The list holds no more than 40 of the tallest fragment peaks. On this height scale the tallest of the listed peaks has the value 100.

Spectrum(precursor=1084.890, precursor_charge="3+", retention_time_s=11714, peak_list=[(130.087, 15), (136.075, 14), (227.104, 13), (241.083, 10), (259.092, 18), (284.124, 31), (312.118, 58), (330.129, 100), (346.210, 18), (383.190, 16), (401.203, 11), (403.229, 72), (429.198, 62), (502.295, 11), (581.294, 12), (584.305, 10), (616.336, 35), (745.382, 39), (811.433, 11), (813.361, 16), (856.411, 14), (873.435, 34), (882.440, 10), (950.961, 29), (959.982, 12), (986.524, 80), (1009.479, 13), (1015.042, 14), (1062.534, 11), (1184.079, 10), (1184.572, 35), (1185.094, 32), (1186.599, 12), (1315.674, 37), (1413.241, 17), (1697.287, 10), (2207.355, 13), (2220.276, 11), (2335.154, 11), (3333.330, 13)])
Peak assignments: 346.210 = y3 +AQK, 403.229 = y4 +G, 502.295 = y5 +V, 616.336 = y6 +N, 745.382 = y7 +E, 873.435 = y8 +Q, 986.524 = y9 +I, 1315.674 = y12 +ETV, 259.092 = b2 +EE, 330.129 = b3 +A, 429.198 = b4 +V, 813.361 = b8, 1009.479 = b10 +PV, 130.087 = y1-NH3, 856.411 = y8-NH3, 241.083 = b2-H2O, 312.118 = b3-H2O, 401.203 = a4, 227.104 = internal PE, 581.294 = internal PEASPV
ID: EEAVPEASPVTQAGASVITVETVIQENVGAQK isolated at M+1
Estimated probability: 80%
Could also be: EEAVPEASPVTQ(deam)AGASVITVETVIQENVGAQK (prob. 10%)
The 1 Da shift has two readings: isotope or deamidation.
From protein: Band 4.1-like protein 2 (EPB41L2, O43491) | Location: 791-822 | Organism: Homo sapiens | Neutral mass: 3251.648 Da (M+1 peak)

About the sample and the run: The biological source of the sample is Homo sapiens. Conditions of this sample: material: prostate tissue, FFPE radical prostatectomy; method: Super-SILAC spike-in standard, Q Exactive; extract: whole cell protein extract, FASP digest, SAX fractionation. Proteolytic enzyme: trypsin. Peptides were fragmented with HCD.